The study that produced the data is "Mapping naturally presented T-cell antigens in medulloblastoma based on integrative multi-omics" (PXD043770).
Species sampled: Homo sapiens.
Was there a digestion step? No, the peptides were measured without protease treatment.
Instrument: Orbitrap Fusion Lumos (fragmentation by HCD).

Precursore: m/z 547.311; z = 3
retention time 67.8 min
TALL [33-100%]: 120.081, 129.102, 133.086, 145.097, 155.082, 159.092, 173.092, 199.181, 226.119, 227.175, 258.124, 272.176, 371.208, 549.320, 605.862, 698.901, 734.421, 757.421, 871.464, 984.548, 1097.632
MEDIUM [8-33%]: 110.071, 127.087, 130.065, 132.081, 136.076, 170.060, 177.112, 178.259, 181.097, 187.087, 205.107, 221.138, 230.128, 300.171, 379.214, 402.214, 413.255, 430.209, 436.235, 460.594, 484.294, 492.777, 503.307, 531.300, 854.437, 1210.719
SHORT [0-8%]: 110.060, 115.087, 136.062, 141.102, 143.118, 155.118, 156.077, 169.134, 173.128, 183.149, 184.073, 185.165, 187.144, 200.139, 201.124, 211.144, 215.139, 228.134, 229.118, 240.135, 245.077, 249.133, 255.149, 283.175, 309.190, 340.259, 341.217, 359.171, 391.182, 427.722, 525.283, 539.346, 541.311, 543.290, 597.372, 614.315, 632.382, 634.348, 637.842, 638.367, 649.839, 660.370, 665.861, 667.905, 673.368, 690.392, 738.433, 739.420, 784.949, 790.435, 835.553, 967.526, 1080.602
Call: ATAWILINPLRKED
Match confidence: near certain, 99%
PTMs: none; Monoisotopic mass: 1638.9093 Da; Intensity explained: 70%; Cleavages seen: 10 of 13; Taxon: Homo sapiens
Fragment annotation: y10^2+ 605.862, y7 871.464, y6 757.421, imm(W) 159.092, int(AW) 258.124, y9^2+ 549.320, a2 145.097, b2-H2O 155.082, y8 984.548, y12^2+ 734.421, y9 1097.632, b3-H2O 226.119, y11^2+ 698.901, b2 173.092, int(IL) 227.175, int(WI-CO) 272.176, int(IL-CO) 199.181, int(AWI) 371.208, y8^2+ 492.777, int(AW-CO) 230.128, y7^2+ 436.235, int(WI) 300.171, y6^2+ 379.214, int(WIL) 413.255, a4 402.214, int(AWIL) 484.294, y7-NH3 854.437, y10 1210.719, b4 430.209, int(IN) 228.134, b5 543.290, y11-NH3^2+ 690.392, int(TAW) 359.171, int(PL-CO) 183.149, y5 660.370, int(IN-CO) 200.139, y2-H2O 245.077, y13^2+ 784.949, int(ILI) 340.259, y8-NH3 967.526, int(LIN) 341.217, y3 391.182, y9-NH3 1080.602, y7-NH3^2+ 427.722, b6-H2O 638.367, precursor-H2O^3+ 541.311, int(PL) 211.144, b5-H2O 525.283